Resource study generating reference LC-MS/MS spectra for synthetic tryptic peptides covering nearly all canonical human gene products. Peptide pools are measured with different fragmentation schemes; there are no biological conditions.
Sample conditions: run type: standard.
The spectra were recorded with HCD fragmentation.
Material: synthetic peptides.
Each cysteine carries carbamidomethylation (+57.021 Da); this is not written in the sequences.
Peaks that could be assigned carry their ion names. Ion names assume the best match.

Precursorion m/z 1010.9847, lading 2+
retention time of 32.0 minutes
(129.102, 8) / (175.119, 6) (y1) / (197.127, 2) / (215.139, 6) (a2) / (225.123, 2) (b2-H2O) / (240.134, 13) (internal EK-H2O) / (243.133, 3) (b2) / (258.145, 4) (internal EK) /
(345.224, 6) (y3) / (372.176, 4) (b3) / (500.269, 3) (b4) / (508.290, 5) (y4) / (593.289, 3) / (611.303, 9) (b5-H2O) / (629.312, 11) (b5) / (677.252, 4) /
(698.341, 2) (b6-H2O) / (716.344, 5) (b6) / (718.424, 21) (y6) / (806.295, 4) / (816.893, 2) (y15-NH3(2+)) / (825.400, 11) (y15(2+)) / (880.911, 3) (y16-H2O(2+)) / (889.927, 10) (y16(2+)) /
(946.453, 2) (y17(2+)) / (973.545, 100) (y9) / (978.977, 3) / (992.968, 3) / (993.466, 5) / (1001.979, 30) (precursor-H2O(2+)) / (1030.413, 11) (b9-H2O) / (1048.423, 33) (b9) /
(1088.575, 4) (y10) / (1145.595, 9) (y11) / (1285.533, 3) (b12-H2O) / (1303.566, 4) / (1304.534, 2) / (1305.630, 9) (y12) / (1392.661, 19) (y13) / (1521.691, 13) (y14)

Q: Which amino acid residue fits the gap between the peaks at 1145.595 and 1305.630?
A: For a gap of 160.035, the match is cysteine (C) with carbamidomethylation, with residue mass 160.031.

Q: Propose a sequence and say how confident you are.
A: EIEKESCGDPGTPLYGIR
Confidence: 99%

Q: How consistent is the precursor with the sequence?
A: The theoretical value, m/z 1010.9859, yields a relative error of -1.1 ppm.

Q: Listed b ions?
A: b2, b3, b4, b5, b6 and b9.